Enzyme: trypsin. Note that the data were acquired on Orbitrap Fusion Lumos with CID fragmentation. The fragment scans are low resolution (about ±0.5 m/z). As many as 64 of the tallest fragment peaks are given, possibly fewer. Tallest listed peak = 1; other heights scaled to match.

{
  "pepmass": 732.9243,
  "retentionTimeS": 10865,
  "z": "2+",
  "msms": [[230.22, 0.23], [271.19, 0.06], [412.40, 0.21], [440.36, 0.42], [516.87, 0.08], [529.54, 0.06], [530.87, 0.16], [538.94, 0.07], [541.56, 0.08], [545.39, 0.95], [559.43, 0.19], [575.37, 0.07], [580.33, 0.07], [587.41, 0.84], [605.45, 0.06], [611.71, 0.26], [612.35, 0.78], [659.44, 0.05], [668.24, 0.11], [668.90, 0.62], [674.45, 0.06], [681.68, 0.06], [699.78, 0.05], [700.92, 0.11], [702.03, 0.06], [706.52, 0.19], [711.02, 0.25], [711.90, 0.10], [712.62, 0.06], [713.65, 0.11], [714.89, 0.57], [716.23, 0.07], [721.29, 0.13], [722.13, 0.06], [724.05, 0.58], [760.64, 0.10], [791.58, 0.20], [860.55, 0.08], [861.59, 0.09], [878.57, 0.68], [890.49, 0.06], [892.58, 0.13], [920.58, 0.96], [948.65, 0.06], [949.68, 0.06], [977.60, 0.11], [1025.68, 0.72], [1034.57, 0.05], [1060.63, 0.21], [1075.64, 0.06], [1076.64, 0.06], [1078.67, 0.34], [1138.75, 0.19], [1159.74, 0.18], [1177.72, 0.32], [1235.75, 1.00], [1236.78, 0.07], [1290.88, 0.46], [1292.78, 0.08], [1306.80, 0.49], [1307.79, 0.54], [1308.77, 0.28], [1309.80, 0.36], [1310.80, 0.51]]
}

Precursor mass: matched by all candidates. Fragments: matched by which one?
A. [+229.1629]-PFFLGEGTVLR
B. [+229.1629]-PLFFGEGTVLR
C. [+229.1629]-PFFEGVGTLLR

B, sequence [+229.1629]-PLFFGEGTVLR.

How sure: very high, 99%
Fragment annotation:
y5+: 545.39
y6+ +E: 674.45
y8+ +FG: 878.57
y9+ +F: 1025.68
y10+ +L: 1138.75
b2+ +[+229.1629]-PL: 440.36
b3+ +F: 587.41
b5+ +FG: 791.58
b6+ +E: 920.58
b7+ +G: 977.60
b8+ +T: 1078.67
b9+ +V: 1177.72
b10+ +L: 1290.88
y2-NH3+: 271.19
y8-H2O+: 860.55
y8-NH3+: 861.59
b8-H2O+: 1060.63
b9-H2O+: 1159.74
a2+: 412.40
a3+: 559.43
a4+: 706.52
a6+: 892.58
a7+: 949.68
prec-H2O++: 724.05